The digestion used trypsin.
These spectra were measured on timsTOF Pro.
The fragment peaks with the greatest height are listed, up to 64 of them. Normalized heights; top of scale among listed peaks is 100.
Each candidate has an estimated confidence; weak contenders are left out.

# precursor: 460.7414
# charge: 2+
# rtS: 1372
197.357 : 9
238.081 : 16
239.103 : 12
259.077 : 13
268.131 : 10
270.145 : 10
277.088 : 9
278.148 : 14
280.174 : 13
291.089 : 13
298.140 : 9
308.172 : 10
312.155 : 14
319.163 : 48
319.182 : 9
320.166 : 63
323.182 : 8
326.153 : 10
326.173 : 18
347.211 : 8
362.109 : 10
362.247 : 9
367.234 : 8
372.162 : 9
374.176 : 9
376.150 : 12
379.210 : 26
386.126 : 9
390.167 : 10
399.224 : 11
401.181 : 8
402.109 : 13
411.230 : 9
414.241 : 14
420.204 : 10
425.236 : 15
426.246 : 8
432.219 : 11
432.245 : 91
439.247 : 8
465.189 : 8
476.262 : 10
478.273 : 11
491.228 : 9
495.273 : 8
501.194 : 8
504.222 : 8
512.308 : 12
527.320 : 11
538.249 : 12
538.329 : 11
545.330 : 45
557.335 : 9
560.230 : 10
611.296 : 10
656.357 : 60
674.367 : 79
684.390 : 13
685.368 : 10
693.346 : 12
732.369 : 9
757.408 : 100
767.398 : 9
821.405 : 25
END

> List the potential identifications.
VM[+15.9949]ELLGDK
ID confidence: confident

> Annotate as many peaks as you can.
b3-CH4SO: 312.155
y3: 319.163
b3: 376.150
int. M[+15.9949]EL: 390.167
int. LLGD: 399.224
y4-H2O: 414.241
b4-CH4SO: 425.236
y4: 432.245
y5-H2O: 527.320
y5: 545.330
y6-H2O: 656.357
y6: 674.367
y7-CH4SO: 757.408
y7: 821.405

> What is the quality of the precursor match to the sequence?
The mass error is -0.2 ppm, as the calculated m/z is 460.7415.